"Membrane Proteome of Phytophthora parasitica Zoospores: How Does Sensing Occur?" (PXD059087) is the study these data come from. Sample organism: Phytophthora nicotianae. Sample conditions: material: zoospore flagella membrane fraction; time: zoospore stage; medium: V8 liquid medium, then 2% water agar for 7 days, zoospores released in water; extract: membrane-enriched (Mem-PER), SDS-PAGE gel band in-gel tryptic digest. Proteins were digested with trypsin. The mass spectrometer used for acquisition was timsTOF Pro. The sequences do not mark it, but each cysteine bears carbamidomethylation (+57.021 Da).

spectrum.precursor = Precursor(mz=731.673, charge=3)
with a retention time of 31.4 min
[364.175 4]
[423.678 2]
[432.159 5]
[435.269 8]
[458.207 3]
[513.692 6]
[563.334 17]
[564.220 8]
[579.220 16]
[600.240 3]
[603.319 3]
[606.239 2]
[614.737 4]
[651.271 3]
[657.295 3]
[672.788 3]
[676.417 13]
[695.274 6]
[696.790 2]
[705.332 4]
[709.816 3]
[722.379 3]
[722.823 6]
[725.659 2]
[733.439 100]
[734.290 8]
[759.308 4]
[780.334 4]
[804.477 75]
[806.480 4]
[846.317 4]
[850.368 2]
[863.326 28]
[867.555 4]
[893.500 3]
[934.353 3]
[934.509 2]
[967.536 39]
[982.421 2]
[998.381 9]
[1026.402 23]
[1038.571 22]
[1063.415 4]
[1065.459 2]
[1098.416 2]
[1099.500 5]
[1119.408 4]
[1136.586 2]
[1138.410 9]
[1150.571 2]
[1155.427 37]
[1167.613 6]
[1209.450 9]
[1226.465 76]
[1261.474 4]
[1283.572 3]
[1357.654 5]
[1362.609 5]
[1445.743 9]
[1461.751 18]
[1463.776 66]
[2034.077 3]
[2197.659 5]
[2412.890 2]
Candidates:
  CSEKNDEYEAYAGLQLFR | 99%
Molecular formula: C95H141N25O33S; Calculated monoisotopic mass: 2191.9844 Da; Explained intensity: 66%
Peak assignments: 435.269 = y3, 563.334 = y4, 676.417 = y5, 733.439 = y6, 804.477 = y7, 967.536 = y8, 1038.571 = y9, 1167.613 = y10, 734.290 = b6, 863.326 = b7, 432.159 = b7(2+), 1026.402 = b8, 513.692 = b8(2+), 1155.427 = b9, 1226.465 = b10, 695.274 = b11(2+), 759.308 = b13(2+), 1150.571 = y10-17, 1138.410 = b9-17, 1209.450 = b10-17, 725.659 = p-18(3+)